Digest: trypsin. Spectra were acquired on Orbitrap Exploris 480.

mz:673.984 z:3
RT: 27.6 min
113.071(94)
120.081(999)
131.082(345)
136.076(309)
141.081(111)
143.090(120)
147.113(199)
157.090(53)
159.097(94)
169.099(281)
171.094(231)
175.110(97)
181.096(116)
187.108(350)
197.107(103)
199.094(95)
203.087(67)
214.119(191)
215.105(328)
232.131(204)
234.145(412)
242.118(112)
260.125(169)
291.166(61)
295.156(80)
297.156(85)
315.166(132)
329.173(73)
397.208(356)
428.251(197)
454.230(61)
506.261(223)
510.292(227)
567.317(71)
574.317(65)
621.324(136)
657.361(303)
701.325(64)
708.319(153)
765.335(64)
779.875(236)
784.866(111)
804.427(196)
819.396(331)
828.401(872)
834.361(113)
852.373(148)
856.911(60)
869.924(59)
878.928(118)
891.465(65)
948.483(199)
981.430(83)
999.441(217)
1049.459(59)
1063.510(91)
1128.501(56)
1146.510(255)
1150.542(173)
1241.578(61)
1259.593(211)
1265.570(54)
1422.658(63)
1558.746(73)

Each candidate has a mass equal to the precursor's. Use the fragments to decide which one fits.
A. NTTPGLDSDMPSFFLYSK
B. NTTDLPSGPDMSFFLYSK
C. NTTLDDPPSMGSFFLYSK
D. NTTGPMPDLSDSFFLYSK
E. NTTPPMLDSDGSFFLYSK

Which one? E, NTTPPMLDSDGSFFLYSK.

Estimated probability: 99%
Peak labels: 120.081 = immonium F; 136.076 = immonium Y; 147.113 = y1; 234.145 = y2; 397.208 = y3; 510.292 = y4; 657.361 = y5; 804.427 = y6; 891.465 = y7; 948.483 = y8; 1063.510 = y9; 1150.542 = y10; 1265.570 = y11